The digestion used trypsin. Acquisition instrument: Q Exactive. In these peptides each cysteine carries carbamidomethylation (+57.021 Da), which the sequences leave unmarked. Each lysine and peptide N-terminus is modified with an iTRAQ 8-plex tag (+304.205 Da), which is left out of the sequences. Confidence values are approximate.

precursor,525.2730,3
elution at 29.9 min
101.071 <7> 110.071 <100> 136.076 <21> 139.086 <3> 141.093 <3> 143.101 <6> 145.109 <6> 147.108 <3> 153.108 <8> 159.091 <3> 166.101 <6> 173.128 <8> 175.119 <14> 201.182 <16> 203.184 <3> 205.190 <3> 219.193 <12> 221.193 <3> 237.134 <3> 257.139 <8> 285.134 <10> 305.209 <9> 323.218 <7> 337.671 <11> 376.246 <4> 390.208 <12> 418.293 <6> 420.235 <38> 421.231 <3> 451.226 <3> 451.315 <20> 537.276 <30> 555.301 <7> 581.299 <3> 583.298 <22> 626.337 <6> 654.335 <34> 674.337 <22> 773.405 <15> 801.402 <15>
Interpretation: DYAFVHFSNR(me)
Probability correct: 35%
Precursor neutral mass: 1572.797 Da
Labelled peaks: 390.21 y3, 537.28 y4, 674.34 y5, 337.67 y5^2, 773.41 y6, 420.24 b1, 583.30 b2, 654.34 b3, 801.40 b4, 555.30 a2, 626.34 a3, 237.13 int. VH, 257.14 int. HF-CO, 285.13 int. HF, 110.07 immonium H, 136.08 immonium Y, 305.21 whole tag